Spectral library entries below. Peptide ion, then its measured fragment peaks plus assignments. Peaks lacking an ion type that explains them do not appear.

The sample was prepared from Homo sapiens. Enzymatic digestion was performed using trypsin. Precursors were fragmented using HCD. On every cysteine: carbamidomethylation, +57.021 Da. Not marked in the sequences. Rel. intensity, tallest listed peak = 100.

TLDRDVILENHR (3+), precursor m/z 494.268
102.056 <17> (immonium E)
110.072 <9> (immonium H)
175.119 <31> (y1)
187.145 <33> (a2)
215.139 <12> (b2)
269.131 <3> (y4-H2O++)
278.136 <3> (y4++)
301.150 <12> (b5++)
312.178 <7> (y2)
334.677 <14> (y5++)
350.685 <3> (b6++)
391.219 <5> (y6++)
409.193 <2> (y3-NH3)
426.221 <40> (y3)
537.253 <7> (y4-H2O)
538.237 <6> (y4-NH3)
555.265 <84> (y4)
576.318 <6> (y9++)
601.295 <30> (b5)
633.832 <41> (y10++)
650.339 <2> (y5-H2O)
651.321 <7> (y5-NH3)
668.349 <93> (y5)
672.369 <11> (a6)
690.374 <14> (y11++)
700.364 <100> (b6)
781.434 <11> (y6)
785.453 <11> (a7)
813.445 <68> (b7)
926.532 <12> (b8)
1055.578 <3> (b9)
Estimated probability: 0.99

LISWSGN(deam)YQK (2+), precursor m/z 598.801
129.102 <3> (y1-H2O)
130.086 <1> (y1-NH3)
136.076 <1> (immonium Y)
147.113 <4> (y1)
159.092 <3> (immonium W)
199.181 <100> (a2)
201.124 <4> (internal IS)
227.176 <29> (b2)
246.124 <8> (internal SW-CO)
258.145 <3> (y2-NH3)
274.118 <9> (internal SW)
275.172 <1> (y2)
292.131 <1> (internal YQ)
296.198 <3> (b3-H2O)
314.208 <8> (b3)
438.236 <7> (y3)
610.284 <12> (y5)
697.316 <28> (y6)
883.393 <10> (y7)
952.417 <3> (y8-H2O)
953.419 <3> (y8-H2O isotope)
970.428 <79> (y8)
1083.512 <3> (y9)
Estimated probability: 0.99